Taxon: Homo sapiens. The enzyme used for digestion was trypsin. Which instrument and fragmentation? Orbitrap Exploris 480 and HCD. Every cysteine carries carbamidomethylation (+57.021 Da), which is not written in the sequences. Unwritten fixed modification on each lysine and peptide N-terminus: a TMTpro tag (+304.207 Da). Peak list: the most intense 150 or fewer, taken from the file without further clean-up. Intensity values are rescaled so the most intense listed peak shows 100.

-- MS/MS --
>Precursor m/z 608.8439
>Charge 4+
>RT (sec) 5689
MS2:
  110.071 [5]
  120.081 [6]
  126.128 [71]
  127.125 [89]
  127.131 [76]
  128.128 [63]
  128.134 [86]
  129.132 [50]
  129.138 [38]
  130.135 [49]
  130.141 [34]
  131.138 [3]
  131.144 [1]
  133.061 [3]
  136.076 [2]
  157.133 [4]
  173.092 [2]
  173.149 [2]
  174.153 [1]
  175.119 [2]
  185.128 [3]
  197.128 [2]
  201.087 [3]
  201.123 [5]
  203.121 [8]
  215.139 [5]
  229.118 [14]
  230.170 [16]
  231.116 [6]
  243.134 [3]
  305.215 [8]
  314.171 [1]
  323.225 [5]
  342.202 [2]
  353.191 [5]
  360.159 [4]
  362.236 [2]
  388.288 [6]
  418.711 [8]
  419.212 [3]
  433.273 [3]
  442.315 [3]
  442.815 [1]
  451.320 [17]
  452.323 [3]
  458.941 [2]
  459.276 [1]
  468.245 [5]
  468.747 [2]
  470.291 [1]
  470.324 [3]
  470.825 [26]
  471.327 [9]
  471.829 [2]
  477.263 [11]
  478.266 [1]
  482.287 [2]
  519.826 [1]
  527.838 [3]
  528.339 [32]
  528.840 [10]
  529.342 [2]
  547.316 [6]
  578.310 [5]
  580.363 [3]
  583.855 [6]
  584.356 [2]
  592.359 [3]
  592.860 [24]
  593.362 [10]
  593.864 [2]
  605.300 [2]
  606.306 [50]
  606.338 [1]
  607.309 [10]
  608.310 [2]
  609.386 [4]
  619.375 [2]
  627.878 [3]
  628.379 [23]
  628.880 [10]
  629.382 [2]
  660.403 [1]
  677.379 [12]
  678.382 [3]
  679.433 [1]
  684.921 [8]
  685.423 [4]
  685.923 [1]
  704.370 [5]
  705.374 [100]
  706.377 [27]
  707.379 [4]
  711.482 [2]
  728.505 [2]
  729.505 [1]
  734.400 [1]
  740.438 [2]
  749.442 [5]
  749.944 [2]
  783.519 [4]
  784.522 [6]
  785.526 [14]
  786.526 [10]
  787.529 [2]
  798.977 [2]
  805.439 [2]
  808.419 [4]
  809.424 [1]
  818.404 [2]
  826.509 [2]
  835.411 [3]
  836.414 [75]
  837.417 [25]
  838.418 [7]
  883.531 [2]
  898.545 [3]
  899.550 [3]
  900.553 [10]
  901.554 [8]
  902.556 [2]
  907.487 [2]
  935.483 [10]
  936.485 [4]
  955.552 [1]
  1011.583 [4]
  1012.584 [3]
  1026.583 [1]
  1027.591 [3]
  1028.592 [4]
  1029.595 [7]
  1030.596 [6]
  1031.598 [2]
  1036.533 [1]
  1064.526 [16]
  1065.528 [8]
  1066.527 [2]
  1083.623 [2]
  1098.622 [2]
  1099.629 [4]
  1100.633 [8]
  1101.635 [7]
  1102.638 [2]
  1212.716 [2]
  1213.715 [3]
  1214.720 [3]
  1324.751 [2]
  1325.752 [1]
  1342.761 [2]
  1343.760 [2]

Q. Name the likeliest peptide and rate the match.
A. GDEVMVELAEN(deam)GKK (firm)

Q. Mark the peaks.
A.
126.128,tag reporter
127.125,tag reporter
127.131,tag reporter
128.128,tag reporter
128.134,tag reporter
129.132,tag reporter
129.138,tag reporter
130.135,tag reporter
130.141,tag reporter
131.138,tag reporter
131.144,tag reporter
157.133,int(LA-CO)
173.092,int(AE-CO)
185.128,int(LA)
201.087,int(AE)
201.123,int(EV-CO)
203.121,int(VM-CO)
215.139,int(EL-CO)
229.118,int(EV)
231.116,int(VM)
243.134,int(EL)
305.215,cleaved tag
314.171,int(ELA)
342.202,int(VEL)
360.159,int(EVM)
362.236,b1
442.315,y2++
442.815,y2++ isotope
451.320,y1
452.323,y1 isotope
470.825,y3++
471.327,y3++ isotope
471.829,y3++ 2nd isotope
477.263,b2
478.266,b2 isotope
519.826,y4-NH3++
528.339,y4++
528.840,y4++ isotope
529.342,y4++ 2nd isotope
578.310,a3
583.855,y5-H2O++
584.356,y5-H2O++ isotope
592.860,y5++
593.362,y5++ isotope
593.864,y5++ 2nd isotope
606.306,b3
607.309,b3 isotope
608.310,b3 2nd isotope
619.375,y6-H2O++
628.379,y6++
628.880,y6++ isotope
629.382,y6++ 2nd isotope
677.379,a4
678.382,a4 isotope
684.921,y7++
685.423,y7++ isotope
685.923,y7++ 2nd isotope
705.374,b4
706.377,b4 isotope
707.379,b4 2nd isotope
734.400,int(EN(deam)GK)
740.438,y8-H2O++
749.442,y8++
749.944,y8++ isotope
798.977,y9++
808.419,a5
809.424,a5 isotope
818.404,b5-H2O
836.414,b5
837.417,b5 isotope
838.418,b5 2nd isotope
907.487,a6
935.483,b6
936.485,b6 isotope
1036.533,a7
1064.526,b7
1065.528,b7 isotope
1066.527,b7 2nd isotope